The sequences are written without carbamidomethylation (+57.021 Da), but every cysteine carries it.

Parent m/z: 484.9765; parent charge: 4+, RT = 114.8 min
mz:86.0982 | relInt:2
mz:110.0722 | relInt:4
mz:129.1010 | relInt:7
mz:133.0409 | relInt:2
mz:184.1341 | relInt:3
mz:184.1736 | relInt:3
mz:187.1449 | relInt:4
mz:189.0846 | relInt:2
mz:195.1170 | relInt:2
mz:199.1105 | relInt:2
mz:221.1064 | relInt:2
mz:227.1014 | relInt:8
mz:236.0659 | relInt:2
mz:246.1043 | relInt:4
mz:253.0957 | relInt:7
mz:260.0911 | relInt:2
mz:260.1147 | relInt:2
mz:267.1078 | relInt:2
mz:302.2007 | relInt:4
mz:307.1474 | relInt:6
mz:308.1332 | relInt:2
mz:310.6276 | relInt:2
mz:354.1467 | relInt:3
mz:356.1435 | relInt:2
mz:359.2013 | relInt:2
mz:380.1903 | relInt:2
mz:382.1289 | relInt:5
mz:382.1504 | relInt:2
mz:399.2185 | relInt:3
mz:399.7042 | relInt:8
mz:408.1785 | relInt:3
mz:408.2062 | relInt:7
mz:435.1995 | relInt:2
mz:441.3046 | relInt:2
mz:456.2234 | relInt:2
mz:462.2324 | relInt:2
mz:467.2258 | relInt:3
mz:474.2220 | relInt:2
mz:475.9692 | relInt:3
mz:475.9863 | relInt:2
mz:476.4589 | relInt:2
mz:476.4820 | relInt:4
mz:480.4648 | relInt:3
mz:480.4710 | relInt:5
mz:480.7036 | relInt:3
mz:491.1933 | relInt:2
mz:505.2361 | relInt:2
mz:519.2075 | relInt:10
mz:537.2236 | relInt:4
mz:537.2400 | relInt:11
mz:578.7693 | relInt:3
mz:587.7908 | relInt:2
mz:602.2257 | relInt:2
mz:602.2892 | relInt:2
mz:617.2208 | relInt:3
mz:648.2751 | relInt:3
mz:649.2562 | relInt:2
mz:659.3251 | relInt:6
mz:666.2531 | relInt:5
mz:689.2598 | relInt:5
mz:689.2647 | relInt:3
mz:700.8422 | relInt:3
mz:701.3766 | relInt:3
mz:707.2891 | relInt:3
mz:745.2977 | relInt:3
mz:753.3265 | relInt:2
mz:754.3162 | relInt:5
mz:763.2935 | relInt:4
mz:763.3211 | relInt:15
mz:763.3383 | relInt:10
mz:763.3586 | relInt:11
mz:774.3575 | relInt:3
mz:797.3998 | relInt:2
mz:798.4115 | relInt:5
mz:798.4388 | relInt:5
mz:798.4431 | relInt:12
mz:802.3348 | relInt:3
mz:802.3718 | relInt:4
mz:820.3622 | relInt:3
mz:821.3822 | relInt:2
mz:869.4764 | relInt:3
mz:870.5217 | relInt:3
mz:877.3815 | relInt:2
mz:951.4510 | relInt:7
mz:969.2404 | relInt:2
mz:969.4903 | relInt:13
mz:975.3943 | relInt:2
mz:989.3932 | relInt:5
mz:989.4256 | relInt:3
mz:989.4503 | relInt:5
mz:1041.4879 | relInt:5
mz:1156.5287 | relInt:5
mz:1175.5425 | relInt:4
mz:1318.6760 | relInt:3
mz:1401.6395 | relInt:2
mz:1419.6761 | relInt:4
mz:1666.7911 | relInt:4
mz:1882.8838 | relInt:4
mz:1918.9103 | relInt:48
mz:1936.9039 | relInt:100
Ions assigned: 307.1474 y2; 408.1785 y3; 537.2400 y4; 666.2531 y5; 763.3211 y6; 989.4256 y8; 659.3251 y11²⁺; 456.2234 y15⁴⁺; 253.0957 b2; 382.1289 b3; 519.2075 b4; 260.0911 b4²⁺; 310.6276 b5²⁺; 707.2891 b6; 354.1467 b6²⁺; 820.3622 b7; 587.7908 b10²⁺; 700.8422 b12²⁺; 129.1010 y1-H2O; 260.1147 y4-H2O²⁺; 648.2751 y5-H2O; 649.2562 y5-NH3; 745.2977 y6-H2O; 1401.6395 y12-NH3; 1666.7911 y14-H2O; 602.2257 b5-H2O; 689.2647 b6-H2O; 802.3348 b7-H2O; 1156.5287 b10-H2O; 578.7693 b10-H2O²⁺; 480.4710 precursor-H2O⁴⁺; 480.7036 precursor-NH3⁴⁺; 1936.9039 precursor; 356.1435 int EPE; 617.2208 int PEETC; 86.0982 imm L/I; 110.0722 imm H; 133.0409 imm C(cam)
Putative peptide: DHEHTSIKPEPEETCK [firm]
Chemical formula: C80H125N23O31S | Theoretical neutral mass: 1935.8633 Da | Precursor error: +7.0 ppm | Share of listed intensity explained: 47% | Bond coverage: 13 of 15 | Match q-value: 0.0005 | Observed mass: 1935.877 Da

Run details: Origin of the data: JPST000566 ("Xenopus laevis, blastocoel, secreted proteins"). Sample organism: Xenopus laevis. For digestion, trypsin was used.